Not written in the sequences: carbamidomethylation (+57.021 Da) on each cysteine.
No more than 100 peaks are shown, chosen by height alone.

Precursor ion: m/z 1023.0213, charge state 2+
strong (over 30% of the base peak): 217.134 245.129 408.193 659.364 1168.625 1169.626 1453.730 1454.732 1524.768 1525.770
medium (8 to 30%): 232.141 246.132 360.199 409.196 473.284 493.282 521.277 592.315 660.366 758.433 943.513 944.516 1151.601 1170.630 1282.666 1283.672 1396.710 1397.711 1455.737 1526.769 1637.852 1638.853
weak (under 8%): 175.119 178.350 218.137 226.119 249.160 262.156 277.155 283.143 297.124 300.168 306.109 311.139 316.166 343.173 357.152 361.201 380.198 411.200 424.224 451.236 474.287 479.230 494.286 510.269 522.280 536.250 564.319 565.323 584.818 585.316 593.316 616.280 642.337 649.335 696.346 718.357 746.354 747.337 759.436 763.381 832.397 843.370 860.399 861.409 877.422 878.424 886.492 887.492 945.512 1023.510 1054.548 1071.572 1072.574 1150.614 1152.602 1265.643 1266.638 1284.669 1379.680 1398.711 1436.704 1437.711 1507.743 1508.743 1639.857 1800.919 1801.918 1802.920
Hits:
* PFYLAGNNPQGQVWLQGR (0.99)
Modified residues: none
Theoretical neutral mass: 2044.0279 Da
Share of listed intensity explained: 95%
Bonds covered: 16 of 17
Order not fixed by the main ion series: P1-F2
Fragment assignments: 175.119 y1 | 232.141 y2 | 360.199 y3 | 473.284 y4 | 659.364 y5 | 758.433 y6 | 886.492 y7 | 943.513 y8 | 1071.572 y9 | 1168.625 y10 | 584.818 y10++ | 1282.666 y11 | 1396.710 y12 | 1453.730 y13 | 1524.768 y14 | 1637.852 y15 | 1800.919 y16 | 245.129 b2 | 408.193 b3 | 521.277 b4 | 592.315 b5 | 649.335 b6 | 763.381 b7 | 877.422 b8 | 343.173 y3-NH3 | 642.337 y5-NH3 | 1054.548 y9-NH3 | 1151.601 y10-NH3 | 1265.643 y11-NH3 | 1379.680 y12-NH3 | 1436.704 y13-NH3 | 1507.743 y14-NH3 | 746.354 b7-NH3 | 860.399 b8-NH3 | 217.134 a2 | 380.198 a3 | 493.282 a4 | 564.319 a5 | 226.119 PQ internal | 249.160 YL-CO internal | 277.155 YL internal | 283.143 PQG internal | 311.139 FY internal | 357.152 AGNN internal | 411.200 PQGQ internal | 424.224 FYL internal | 510.269 PQGQV internal | 696.346 PQGQVW internal | 218.137 a2 isotope | 246.132 b2 isotope | 361.201 y3 isotope | 409.196 b3 isotope | 474.287 y4 isotope | 494.286 a4 isotope | 522.280 b4 isotope | 565.323 a5 isotope | 585.316 y10++ isotope | 593.316 b5 isotope | 660.366 y5 isotope | 759.436 y6 isotope | 861.409 b8-NH3 isotope | 878.424 b8 isotope | 887.492 y7 isotope | 944.516 y8 isotope | 945.512 y8 2nd isotope | 1072.574 y9 isotope | 1152.602 y10-NH3 isotope | 1169.626 y10 isotope | 1170.630 y10 2nd isotope | 1266.638 y11-NH3 isotope | 1283.672 y11 isotope | 1284.669 y11 2nd isotope | 1397.711 y12 isotope | 1398.711 y12 2nd isotope | 1437.711 y13-NH3 isotope | 1454.732 y13 isotope | 1455.737 y13 2nd isotope | 1508.743 y14-NH3 isotope | 1525.770 y14 isotope | 1526.769 y14 2nd isotope | 1638.853 y15 isotope | 1639.857 y15 2nd isotope | 1801.918 y16 isotope | 1802.920 y16 2nd isotope

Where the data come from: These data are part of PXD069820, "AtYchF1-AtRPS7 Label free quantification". The biological material was derived from Arabidopsis thaliana. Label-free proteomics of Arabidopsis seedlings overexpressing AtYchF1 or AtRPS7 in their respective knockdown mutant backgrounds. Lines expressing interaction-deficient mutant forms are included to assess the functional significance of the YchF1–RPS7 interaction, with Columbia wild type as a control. Recorded for this sample: material: whole seedlings; time: 11 days old. Protease for the digest: trypsin. Acquired on Orbitrap Fusion Lumos with HCD.